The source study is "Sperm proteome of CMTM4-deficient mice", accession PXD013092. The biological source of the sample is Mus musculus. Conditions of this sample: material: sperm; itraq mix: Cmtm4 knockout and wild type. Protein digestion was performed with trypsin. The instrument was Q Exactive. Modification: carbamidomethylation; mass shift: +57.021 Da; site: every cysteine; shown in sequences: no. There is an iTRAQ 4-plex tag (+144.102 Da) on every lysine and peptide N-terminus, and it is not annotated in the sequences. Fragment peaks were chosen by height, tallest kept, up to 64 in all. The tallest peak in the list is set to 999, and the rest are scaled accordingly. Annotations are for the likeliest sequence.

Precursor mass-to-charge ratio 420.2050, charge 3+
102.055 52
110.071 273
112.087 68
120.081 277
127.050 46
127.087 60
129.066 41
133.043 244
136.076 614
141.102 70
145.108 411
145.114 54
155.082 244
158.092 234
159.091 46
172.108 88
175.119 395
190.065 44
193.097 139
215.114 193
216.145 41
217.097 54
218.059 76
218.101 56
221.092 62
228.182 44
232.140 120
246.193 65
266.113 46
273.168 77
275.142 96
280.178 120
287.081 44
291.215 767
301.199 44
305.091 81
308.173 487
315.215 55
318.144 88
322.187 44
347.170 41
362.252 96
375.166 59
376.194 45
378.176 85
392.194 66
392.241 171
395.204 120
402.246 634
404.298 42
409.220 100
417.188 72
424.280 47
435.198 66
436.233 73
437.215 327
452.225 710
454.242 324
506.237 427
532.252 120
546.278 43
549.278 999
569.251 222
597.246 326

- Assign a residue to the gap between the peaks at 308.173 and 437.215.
  The interval measures 129.042 and matches glutamate (E), residue mass 129.043.

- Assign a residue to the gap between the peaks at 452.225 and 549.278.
  The residue mass of proline (P) is 97.053, which matches the gap of 97.053.

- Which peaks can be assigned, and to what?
  immonium E = 102.06, immonium R-NH3 = 112.09, internal PG-CO = 127.09, immonium C(cam) = 133.04, immonium Y = 136.08, whole tag = 145.11, internal PG = 155.08, y1-NH3 = 158.09, y1 = 175.12, internal GY-CO = 193.10, y2-NH3 = 215.11, y4-NH3^2+ = 218.10, internal GY = 221.09, y2 = 232.14, y5^2+ = 275.14, a1 = 280.18, b1 = 308.17, internal PGY = 318.14, internal PGYG = 375.17, y3-NH3 = 378.18, y3 = 395.20, a2 = 409.22, y4-NH3 = 435.20, b2 = 437.22, y4 = 452.23, y5-NH3 = 532.25, y5 = 549.28, a3 = 569.25, b3 = 597.25

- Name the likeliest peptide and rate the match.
  YECLPGYGR
Match probability: 0.99
Alternative assignments: none close

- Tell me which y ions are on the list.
  y1, y2, y3, y4 and y5.

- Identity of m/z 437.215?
  The ion b2 accounts for m/z 437.215: the first 2 residues (YE), charge 1+.

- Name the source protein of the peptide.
  C4b-binding protein (C4bpa, P08607), residues 86 to 94 (shared; other genes: 1).

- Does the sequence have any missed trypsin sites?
  None present.